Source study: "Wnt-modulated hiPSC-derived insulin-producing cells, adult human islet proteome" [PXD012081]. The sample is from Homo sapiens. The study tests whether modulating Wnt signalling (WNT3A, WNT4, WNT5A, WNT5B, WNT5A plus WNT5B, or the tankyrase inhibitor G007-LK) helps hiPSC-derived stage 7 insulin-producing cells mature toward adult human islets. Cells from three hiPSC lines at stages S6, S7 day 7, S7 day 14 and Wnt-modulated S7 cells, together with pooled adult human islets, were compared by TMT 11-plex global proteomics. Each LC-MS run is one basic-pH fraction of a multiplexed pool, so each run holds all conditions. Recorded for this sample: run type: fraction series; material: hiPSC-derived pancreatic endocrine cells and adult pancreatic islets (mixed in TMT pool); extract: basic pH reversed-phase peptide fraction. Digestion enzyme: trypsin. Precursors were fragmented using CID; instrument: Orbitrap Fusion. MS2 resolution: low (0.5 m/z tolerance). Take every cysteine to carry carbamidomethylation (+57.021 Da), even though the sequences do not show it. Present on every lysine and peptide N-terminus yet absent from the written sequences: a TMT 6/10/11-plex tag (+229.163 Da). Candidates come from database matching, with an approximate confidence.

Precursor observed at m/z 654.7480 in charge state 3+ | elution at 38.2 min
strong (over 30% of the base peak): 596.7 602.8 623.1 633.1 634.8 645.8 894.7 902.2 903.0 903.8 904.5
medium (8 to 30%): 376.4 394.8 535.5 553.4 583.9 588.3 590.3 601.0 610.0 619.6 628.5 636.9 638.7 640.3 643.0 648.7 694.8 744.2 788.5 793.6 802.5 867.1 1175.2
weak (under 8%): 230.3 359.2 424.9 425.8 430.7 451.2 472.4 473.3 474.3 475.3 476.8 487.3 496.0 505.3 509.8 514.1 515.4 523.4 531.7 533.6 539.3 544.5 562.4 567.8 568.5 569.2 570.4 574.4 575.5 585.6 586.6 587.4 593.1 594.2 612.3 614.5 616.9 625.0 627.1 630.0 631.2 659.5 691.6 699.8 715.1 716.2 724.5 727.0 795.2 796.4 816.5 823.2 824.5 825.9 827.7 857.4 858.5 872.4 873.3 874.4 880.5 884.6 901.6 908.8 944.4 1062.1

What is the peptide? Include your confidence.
{"EKGSSASLVLKR": "99%"}

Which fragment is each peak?
b11++ (894.7), b11+++ (596.7), y3-NH3+ (628.5), b8++ (610.0), y11++ (802.5), b8-H2O++ (601.0), y11+++ (535.5), b7++ (553.4), y11-H2O++ (793.6), b1+ (359.2)